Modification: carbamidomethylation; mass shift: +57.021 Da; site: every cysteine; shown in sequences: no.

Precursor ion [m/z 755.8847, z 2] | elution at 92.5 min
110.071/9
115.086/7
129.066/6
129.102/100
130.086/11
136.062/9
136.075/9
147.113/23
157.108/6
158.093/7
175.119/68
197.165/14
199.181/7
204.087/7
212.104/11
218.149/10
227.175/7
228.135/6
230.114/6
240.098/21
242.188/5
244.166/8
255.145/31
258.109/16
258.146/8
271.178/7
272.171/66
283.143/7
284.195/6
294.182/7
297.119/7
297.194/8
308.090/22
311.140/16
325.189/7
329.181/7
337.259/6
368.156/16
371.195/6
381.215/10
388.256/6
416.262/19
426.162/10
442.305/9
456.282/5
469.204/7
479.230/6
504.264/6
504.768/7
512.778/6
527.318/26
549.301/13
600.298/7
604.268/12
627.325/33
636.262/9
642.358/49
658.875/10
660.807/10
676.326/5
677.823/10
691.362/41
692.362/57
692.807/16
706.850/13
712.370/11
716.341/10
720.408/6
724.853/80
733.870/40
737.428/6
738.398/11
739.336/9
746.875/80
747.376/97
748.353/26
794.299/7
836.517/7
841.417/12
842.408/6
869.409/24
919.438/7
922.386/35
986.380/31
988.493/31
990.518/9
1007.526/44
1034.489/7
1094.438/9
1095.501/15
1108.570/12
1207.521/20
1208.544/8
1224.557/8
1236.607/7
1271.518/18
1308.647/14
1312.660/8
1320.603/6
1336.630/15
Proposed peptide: EQQTPREPEQLR
Posterior probability: 0.99
Chemical formula: C62H103N21O23; Monoisotopic mass: 1509.7536 Da; Precursor mass error: +0.8 ppm; Matched intensity: 36%; Bonds covered: 6 of 11; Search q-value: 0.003; Species: Danio rerio; Neutral mass: 1509.755 Da
Explained peaks:
| m/z | ion |
|---|---|
| 157.108 | y1-H2O |
| 158.093 | y1-NH3 |
| 175.119 | y1 |
| 230.114 | a2 |
| 240.098 | b2-H2O |
| 258.109 | b2 |
| 271.178 | y2-NH3 |
| 368.156 | b3-H2O |
| 416.262 | y3 |
| 469.204 | b4-H2O |
| 504.264 | y8-NH3^2 |
| 504.768 | y8-NH3^2 isotope |
| 512.778 | y8^2 |
| 627.325 | y10^2 |
| 642.358 | y5 |
| 691.362 | y11^2 |
| 746.875 | p-H2O^2 |
| 747.376 | p-NH3^2 |
| 841.417 | a7 |
| 869.409 | b7 |
| 1007.526 | y8-NH3 |
| 1095.501 | b9 |
| 1108.570 | y9-NH3 |
| 1308.647 | a11 |
| 1336.630 | b11 |

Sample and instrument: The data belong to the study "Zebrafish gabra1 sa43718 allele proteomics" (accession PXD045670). Sample organism: Danio rerio. Experimental condition: material: whole brain homogenate. The protease here was trypsin. Measurements were performed with Q Exactive as the instrument.